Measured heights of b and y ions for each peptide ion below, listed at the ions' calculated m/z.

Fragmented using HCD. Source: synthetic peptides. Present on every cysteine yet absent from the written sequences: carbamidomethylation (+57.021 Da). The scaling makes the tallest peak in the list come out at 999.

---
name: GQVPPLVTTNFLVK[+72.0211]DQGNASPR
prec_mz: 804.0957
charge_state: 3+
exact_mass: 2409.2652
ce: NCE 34
x: [175.119, 186.087, 272.172, 285.156, 359.204, 365.186, 382.208, 430.241, 522.757, 544.284, 572.291, 592.345, 601.305, 691.414, 729.364, 844.391, 1007.552, 1015.039, 1044.507, 1063.566, 1143.575, 1154.620, 1256.659, 1267.704, 1366.773, 1403.728, 1517.771, 1618.818, 1719.866, 1818.934, 1932.019]
I: [123, 999, 224, 168, 237, 38, 14, 91, 31, 78, 18, 55, 320, 83, 373, 531, 38, 12, 589, 462, 389, 27, 150, 25, 21, 77, 54, 44, 73, 24, 12]
assignment: ["y_1", "b_2", "y_2", "b_3", "y_3", "y_7++", "b_4", "y_4", "y_9++", "y_5", "y_10++", "b_6", "y_6", "b_7", "y_7", "y_8", "b_10", "y_18++", "y_9", "y_19++", "y_10", "b_11", "y_11", "b_12", "b_13", "y_12", "y_13", "y_14", "y_15", "y_16", "y_17"]

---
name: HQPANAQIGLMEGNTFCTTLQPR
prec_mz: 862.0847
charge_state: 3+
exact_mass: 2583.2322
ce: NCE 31
x: [175.119, 266.125, 272.172, 274.632, 310.151, 358.208, 374.180, 400.230, 430.722, 434.215, 438.224, 459.233, 511.758, 513.314, 515.775, 548.258, 562.282, 581.295, 619.295, 619.303, 645.817, 674.327, 715.410, 731.349, 747.353, 781.873, 855.407, 860.437, 875.440, 917.459, 919.450, 935.422, 983.480, 1022.509, 1030.543, 1036.470, 1123.556, 1157.041, 1161.583, 1205.568, 1237.599, 1290.626, 1294.621, 1347.647, 1423.663, 1461.690, 1554.704, 1667.788, 1709.806]
I: [678, 292, 999, 25, 86, 6, 77, 198, 28, 127, 74, 292, 8, 166, 128, 46, 58, 74, 68, 68, 39, 117, 244, 29, 341, 41, 55, 293, 282, 148, 37, 36, 12, 151, 135, 5, 136, 52, 197, 22, 51, 97, 182, 28, 47, 14, 76, 33, 12]
assignment: ["y_1", "b_2", "y_2", "b_5++", "b_6++", "y_6++", "b_7++", "y_3", "b_8++", "b_4", "y_7++", "b_9++", "y_8++", "y_4", "b_10++", "b_5", "y_9++", "b_11++", "b_6", "y_10++", "b_12++", "b_13++", "y_6", "b_14++", "b_7", "b_15++", "b_16++", "b_8", "y_7", "b_9", "y_16++", "b_17++", "y_17++", "y_8", "b_10", "b_19++", "y_9", "b_21++", "b_11", "b_22++", "y_10", "b_12", "y_11", "b_13", "y_12", "b_14", "y_13", "y_14", "b_16"]

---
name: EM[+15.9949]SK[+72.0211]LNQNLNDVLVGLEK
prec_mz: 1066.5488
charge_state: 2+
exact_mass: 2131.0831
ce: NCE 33
x: [147.113, 276.155, 277.085, 446.261, 545.329, 658.413, 986.552, 1213.679, 1341.737]
I: [329, 190, 172, 999, 488, 340, 187, 142, 178]
assignment: ["y_1", "y_2", "b_2", "y_4", "y_5", "y_6", "y_9", "y_11", "y_12"]

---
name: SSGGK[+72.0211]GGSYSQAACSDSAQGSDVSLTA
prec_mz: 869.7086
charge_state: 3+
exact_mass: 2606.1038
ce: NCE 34
x: [175.071, 191.103, 470.704, 489.230, 546.252, 570.252, 690.305, 853.369, 940.401, 1068.459, 1139.496, 1210.533]
I: [81, 999, 62, 202, 98, 222, 169, 118, 114, 255, 203, 156]
assignment: ["b_2", "y_2", "b_10++", "b_5", "b_6", "b_12++", "b_8", "b_9", "b_10", "b_11", "b_12", "b_13"]

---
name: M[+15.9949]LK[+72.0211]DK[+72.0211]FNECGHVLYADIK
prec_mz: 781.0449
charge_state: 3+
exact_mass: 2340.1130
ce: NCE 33
x: [147.113, 260.197, 261.127, 375.224, 446.261, 461.243, 479.771, 576.270, 609.324, 722.408, 776.386, 923.454, 958.536, 1015.557, 1304.630]
I: [636, 999, 118, 129, 170, 387, 38, 81, 266, 297, 54, 37, 50, 95, 287]
assignment: ["y_1", "y_2", "b_2", "y_3", "y_4", "b_3", "y_8++", "b_4", "y_5", "y_6", "b_5", "b_6", "y_8", "y_9", "y_11"]

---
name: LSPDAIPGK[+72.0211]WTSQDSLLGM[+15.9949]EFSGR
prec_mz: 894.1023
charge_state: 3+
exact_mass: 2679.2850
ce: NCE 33
x: [175.119, 201.123, 232.140, 298.145, 319.172, 413.203, 466.241, 484.240, 595.283, 597.324, 678.317, 742.319, 751.398, 799.340, 912.424, 951.515, 1025.508, 1042.491, 1112.541, 1227.567, 1355.626, 1442.658, 1543.706, 1729.785]
I: [198, 128, 164, 43, 230, 38, 355, 560, 252, 352, 121, 129, 57, 999, 587, 62, 119, 360, 240, 194, 82, 188, 160, 73]
assignment: ["y_1", "b_2", "y_2", "y_5++", "y_3", "b_4", "y_4", "b_5", "y_5", "b_6", "y_12++", "y_6", "b_8", "y_7", "y_8", "b_9", "y_9", "y_18++", "y_10", "y_11", "y_12", "y_13", "y_14", "y_15"]

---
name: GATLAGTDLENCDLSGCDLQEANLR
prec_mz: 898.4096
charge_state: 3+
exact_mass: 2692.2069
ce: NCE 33
x: [129.066, 175.119, 230.114, 288.203, 343.198, 402.246, 473.283, 602.326, 730.384, 843.468, 958.495, 1118.526, 1175.547, 1262.579, 1375.663]
I: [73, 751, 452, 301, 132, 359, 490, 962, 819, 698, 604, 389, 815, 999, 192]
assignment: ["b_2", "y_1", "b_3", "y_2", "b_4", "y_3", "y_4", "y_5", "y_6", "y_7", "y_8", "y_9", "y_10", "y_11", "y_12"]

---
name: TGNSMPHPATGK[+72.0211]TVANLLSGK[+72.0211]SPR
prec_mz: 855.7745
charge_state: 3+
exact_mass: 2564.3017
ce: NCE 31
x: [159.076, 175.119, 272.172, 273.119, 280.164, 352.190, 359.204, 360.151, 491.192, 559.320, 616.341, 676.817, 703.373, 725.304, 761.870, 786.441, 816.457, 818.891, 822.356, 875.433, 893.393, 929.541, 931.975, 994.441, 1038.066, 1043.584, 1103.586, 1114.621, 1147.102, 1213.690, 1251.579, 1314.738, 1352.626, 1451.695, 1522.732, 1841.013]
I: [72, 356, 763, 68, 14, 37, 134, 35, 39, 72, 418, 20, 999, 52, 85, 9, 794, 117, 13, 250, 15, 289, 22, 28, 77, 281, 5, 222, 32, 36, 121, 39, 66, 87, 35, 11]
assignment: ["b_2", "y_1", "y_2", "b_3", "y_4++", "y_6++", "y_3", "b_4", "b_5", "y_4", "y_5", "b_13++", "y_6", "b_7", "b_15++", "y_14++", "y_7", "b_16++", "b_8", "b_17++", "b_9", "y_8", "b_18++", "b_10", "y_19++", "y_9", "y_20++", "y_10", "y_21++", "y_11", "b_12", "y_12", "b_13", "b_14", "b_15", "y_17"]

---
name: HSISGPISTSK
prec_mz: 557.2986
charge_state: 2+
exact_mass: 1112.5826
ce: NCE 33
x: [147.113, 225.098, 234.145, 335.193, 338.182, 422.225, 482.236, 632.361, 689.383, 692.373, 776.415, 889.499, 976.531]
I: [235, 959, 398, 252, 164, 451, 236, 181, 192, 108, 532, 693, 999]
assignment: ["y_1", "b_2", "y_2", "y_3", "b_3", "y_4", "b_5", "y_6", "y_7", "b_7", "y_8", "y_9", "y_10"]

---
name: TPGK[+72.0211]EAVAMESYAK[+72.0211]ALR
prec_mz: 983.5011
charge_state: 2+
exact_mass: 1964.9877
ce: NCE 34
x: [175.119, 199.108, 256.129, 288.203, 359.240, 456.245, 559.356, 585.288, 630.393, 656.325, 755.393, 793.457, 826.430, 880.489, 932.977, 957.471, 1009.531, 1140.572, 1211.609, 1310.677, 1381.714, 1510.757, 1710.873, 1767.895]
I: [166, 60, 31, 74, 57, 201, 45, 95, 68, 99, 45, 63, 22, 203, 48, 11, 231, 419, 999, 468, 504, 435, 40, 150]
assignment: ["y_1", "b_2", "b_3", "y_2", "y_3", "b_4", "y_4", "b_5", "y_5", "b_6", "b_7", "y_6", "b_8", "y_7", "y_16++", "b_9", "y_8", "y_9", "y_10", "y_11", "y_12", "y_13", "y_14", "y_15"]

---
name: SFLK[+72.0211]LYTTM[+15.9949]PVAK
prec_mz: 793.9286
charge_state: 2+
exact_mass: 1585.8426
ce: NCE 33
x: [147.113, 218.150, 235.108, 348.192, 414.271, 548.308, 561.307, 662.354, 763.402, 926.465, 1039.549]
I: [595, 318, 852, 999, 726, 257, 148, 160, 384, 667, 451]
assignment: ["y_1", "y_2", "b_2", "b_3", "y_4", "b_4", "y_5", "y_6", "y_7", "y_8", "y_9"]